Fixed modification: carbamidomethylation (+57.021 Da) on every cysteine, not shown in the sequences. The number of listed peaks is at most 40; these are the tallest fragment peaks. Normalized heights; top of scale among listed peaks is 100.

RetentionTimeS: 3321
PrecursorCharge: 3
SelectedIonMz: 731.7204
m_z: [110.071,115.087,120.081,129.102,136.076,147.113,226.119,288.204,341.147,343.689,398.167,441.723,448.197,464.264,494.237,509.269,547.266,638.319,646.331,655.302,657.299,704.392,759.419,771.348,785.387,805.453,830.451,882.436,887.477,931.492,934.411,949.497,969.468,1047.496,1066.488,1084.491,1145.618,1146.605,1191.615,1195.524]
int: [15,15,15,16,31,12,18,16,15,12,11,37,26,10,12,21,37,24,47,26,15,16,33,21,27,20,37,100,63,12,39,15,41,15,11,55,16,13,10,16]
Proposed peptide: IHNVPGVDGLSADITTTVDIR [90%]
Chemical formula: C94H157N27O33; Calculated mass: 2192.1437 Da; Mass error: -2.0 ppm; Intensity explained: 12%; Neutral mass: 2192.139 Da
Peak identities:
638.319  b13²⁺
805.453  y7
704.392  y6
288.204  y2
110.071  imm H
343.689  y6-H2O²⁺
464.264  b4
1191.615  y11
Likely co-fragmented peptide: YFHVVIAGPQDSPFEGGTFK (3+, m/z 732.70): y1 147.113, b3 448.197, y5 509.269, b4 547.266, b5 646.331, b6 759.419, y7 785.387, b7 830.451, y8 882.436, b8 887.477, y9 969.468, y10 1084.491

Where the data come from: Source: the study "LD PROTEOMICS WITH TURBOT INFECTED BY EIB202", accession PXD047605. Taxon: Scophthalmus maximus. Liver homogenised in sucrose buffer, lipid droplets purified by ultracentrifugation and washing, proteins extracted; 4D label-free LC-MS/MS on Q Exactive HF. Conditions of this sample: material: liver lipid droplets; time: 48 hours post-injection; treatment: PBS injection (control). The peptides result from digestion with trypsin. Instrument and fragmentation method: Q Exactive HF, HCD.